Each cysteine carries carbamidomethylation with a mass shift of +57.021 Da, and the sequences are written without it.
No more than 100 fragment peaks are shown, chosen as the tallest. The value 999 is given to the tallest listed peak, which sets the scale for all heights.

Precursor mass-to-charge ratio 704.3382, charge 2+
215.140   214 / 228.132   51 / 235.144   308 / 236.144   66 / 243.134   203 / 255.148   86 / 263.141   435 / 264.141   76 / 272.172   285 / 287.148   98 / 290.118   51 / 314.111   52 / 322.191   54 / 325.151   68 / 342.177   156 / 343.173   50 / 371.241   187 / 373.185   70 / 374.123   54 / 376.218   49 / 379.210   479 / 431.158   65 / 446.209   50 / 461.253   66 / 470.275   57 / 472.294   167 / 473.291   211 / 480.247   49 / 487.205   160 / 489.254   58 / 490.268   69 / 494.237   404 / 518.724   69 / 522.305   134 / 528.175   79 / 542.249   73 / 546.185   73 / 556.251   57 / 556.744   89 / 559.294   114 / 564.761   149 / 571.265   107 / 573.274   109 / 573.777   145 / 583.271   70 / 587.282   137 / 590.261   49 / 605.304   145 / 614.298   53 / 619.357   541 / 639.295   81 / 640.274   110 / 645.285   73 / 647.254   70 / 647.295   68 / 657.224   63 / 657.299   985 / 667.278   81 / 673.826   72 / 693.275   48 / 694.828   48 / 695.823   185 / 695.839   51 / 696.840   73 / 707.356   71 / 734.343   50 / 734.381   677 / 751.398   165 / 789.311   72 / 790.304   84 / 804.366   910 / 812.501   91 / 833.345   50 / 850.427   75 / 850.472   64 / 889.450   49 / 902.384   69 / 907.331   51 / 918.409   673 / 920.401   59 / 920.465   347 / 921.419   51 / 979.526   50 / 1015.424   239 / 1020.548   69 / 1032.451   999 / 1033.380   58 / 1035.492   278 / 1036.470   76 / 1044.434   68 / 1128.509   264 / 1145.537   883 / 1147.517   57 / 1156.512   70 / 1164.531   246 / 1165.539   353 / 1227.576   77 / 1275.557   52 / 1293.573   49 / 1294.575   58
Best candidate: YVLNNFYDGFR
P(correct): 0.99
Mods: none
Intensity explained: 50%
Residues whose order the peaks leave open: Y1-V2, F10-R11
Fragment matches:
228.132	internal-LN
235.144	a2
263.141	b2
322.191	y2
342.177	internal-LNN
376.218	b3
379.210	y3
490.268	b4
494.237	y4
564.761	y9-NH3++
573.274	y9++
573.777	y9++ 13C
587.282	b5-NH3
614.298	y10-NH3++
639.295	y5-H2O
640.274	y5-NH3
657.299	y5
695.823	p-NH3++
734.343	b6-NH3
804.366	y6
918.409	y7
1015.424	y8-NH3
1032.451	y8
1128.509	y9-NH3
1145.537	y9
1227.576	y10-NH3

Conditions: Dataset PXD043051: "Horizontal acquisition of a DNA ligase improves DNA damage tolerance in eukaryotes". Biological source: Adineta vaga. Conditions of this sample: material: whole animal soluble protein extract. Digestion: trypsin. Which instrument? timsTOF Pro.